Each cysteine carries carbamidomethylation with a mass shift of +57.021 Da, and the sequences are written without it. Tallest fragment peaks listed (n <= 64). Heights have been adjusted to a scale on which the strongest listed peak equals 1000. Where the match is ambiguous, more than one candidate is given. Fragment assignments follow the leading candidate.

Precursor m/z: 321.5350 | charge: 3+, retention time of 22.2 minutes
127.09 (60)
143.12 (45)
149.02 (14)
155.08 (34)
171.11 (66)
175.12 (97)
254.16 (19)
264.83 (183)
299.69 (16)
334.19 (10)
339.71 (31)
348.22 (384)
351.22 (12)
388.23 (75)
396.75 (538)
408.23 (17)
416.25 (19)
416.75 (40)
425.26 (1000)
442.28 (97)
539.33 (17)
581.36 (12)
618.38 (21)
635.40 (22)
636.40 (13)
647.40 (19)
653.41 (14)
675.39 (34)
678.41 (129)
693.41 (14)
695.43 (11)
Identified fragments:
- y1, 175.12
- y4, 442.28
- y5^2, 299.69
- y6, 695.43
- y6^2, 348.22
- y7^2, 396.75
- y7^3, 264.83
- y8^2, 425.26
- b2, 171.11
- b6, 618.38
- y5-NH3, 581.36
- y6-NH3, 678.41
- y6-NH3^2, 339.71
- y7-NH3^2, 388.23
- y8-NH3^2, 416.75
- a2, 143.12
- internal GP-CO, 127.09
- internal GP, 155.08
- internal PR, 254.16
- internal PPR, 351.22
- internal GPPR, 408.23
What it could be:
  LGPPRPVAR 99%
Modified residues: none | Molecular formula: C43H75N15O10 | Calculated monoisotopic mass: 961.5821 Da | Mass error: +1.1 ppm | Bonds covered: 7 of 8 | Protein: Dapper homolog 2 (DACT2, Q5SW24) | Species: Homo sapiens | Measured neutral mass: 961.583 Da | Order not shown by the fragments: V7-A8

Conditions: The sample was obtained from Homo sapiens. MS/MS fragmentation: HCD.